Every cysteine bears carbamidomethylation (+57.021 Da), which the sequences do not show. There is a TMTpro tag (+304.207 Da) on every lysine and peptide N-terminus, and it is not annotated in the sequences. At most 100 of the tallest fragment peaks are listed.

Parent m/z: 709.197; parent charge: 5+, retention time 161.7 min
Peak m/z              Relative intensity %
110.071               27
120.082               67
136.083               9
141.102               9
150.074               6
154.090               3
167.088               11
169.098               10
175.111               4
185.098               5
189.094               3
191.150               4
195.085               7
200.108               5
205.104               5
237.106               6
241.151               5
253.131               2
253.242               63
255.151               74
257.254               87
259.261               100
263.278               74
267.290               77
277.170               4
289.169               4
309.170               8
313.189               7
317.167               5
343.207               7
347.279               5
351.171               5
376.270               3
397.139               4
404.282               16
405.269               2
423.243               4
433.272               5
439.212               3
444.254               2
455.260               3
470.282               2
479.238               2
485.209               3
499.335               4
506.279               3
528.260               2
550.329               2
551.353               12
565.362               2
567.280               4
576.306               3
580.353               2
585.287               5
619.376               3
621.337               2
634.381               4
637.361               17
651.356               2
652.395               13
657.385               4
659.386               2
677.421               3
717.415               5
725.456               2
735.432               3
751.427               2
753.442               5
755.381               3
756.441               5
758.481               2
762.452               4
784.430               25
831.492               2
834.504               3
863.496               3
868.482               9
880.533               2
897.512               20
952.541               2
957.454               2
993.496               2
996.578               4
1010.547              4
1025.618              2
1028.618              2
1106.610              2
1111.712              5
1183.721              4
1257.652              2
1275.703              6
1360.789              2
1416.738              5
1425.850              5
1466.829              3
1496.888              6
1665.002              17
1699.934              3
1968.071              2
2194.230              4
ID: VFTTQELVQAFTHAPAALEADKGGK (prob. 90%)
Theoretical neutral mass: 3540.9762 Da
Intensity explained: 17%
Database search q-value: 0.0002
Observed mass: 3540.949 Da
Residues whose order the peaks leave open: Q5-E6, L7-A16, L18-E19, A20-D21, G23-K25
Peak assignments:
565.362	y3
499.335	y4++
1183.721	y6
1425.850	y8
1496.888	y9
404.282	b1
551.353	b2
652.395	b3
753.442	b4
1010.547	b6
634.381	b3-H2O
735.432	b4-H2O
863.496	b5-H2O
1106.610	b7-NH3
110.071	immonium H
120.082	immonium F

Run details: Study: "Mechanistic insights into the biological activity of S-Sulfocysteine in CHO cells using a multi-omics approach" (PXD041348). The sample analysed here came from Cricetulus griseus. Experimental condition: run type: fraction series; strain: CHO-K1 GS; material: cells; extract: tryptic peptides, high pH reversed-phase fraction; fraction: fraction 4. Digestion: trypsin. The peptides were measured on timsTOF Pro.